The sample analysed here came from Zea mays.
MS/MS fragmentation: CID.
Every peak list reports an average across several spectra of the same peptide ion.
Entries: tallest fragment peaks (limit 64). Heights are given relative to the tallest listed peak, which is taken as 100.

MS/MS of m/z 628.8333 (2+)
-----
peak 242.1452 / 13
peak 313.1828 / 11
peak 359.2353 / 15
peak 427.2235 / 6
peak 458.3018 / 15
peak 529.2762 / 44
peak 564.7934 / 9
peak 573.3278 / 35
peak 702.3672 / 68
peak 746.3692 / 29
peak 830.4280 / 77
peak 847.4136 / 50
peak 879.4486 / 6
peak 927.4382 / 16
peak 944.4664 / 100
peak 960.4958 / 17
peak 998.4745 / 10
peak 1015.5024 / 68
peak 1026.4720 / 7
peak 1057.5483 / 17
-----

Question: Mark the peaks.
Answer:
359.24 → y3
458.30 → y4
573.33 → y5
702.37 → y6
830.43 → y7
944.47 → y8
1015.50 → y9
564.79 → y10++
242.15 → b3
313.18 → b4
427.22 → b5
927.44 → y8-NH3
998.47 → y9-NH3

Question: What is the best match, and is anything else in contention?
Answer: GALANQEDVLAR (confident, 99%)

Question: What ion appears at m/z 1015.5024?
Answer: The peak at m/z 1015.5024 is the ion y9, which here means the last 9 residues (ANQEDVLAR), charge 1+.